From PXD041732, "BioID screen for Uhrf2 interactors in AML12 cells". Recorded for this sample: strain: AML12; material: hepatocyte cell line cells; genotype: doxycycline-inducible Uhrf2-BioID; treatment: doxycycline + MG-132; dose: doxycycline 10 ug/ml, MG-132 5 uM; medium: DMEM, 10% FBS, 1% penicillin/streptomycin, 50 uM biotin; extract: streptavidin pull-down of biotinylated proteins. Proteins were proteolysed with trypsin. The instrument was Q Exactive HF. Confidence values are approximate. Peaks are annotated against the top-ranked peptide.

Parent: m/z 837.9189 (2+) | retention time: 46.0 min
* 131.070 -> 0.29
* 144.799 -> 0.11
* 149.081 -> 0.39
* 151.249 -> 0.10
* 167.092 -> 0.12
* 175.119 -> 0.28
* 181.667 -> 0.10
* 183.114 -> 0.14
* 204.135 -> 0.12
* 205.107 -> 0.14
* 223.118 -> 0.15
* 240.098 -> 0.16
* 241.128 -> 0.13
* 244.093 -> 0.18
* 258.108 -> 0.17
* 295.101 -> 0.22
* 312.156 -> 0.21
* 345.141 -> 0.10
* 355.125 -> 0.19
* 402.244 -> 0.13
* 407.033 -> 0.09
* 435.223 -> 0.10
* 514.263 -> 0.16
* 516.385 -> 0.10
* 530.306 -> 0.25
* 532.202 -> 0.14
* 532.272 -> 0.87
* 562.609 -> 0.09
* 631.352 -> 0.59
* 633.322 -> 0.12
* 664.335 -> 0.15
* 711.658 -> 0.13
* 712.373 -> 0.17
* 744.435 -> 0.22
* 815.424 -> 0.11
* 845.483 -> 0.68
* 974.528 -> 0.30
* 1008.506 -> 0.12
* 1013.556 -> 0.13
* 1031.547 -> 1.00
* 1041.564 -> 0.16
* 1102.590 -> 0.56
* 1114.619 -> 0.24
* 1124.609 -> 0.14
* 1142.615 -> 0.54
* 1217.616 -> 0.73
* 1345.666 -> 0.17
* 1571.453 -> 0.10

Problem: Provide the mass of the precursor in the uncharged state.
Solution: The value is 1673.823 Da, the product of (m/z − 1.00728) and 2.

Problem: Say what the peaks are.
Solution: y(9) 1031.547; y(11) 1217.616; y(7) 845.483; y(5) 631.352; y(10) 1102.590; y(8) 974.528; y(1) 175.119; y(4) 530.306; y(6) 744.435; b(3)-H2O 312.156; int. QD 244.093; y(12) 1345.666; int. EQ 258.108; int. EQ-H2O 240.098; y(12)-H2O(2+) 664.335; b(2)-H2O 183.114; y(3) 402.244; int. SEQ 345.141

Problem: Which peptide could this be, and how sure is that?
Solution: LSEQDAGETITQQVR
Confidence: secure
Not ruled out: none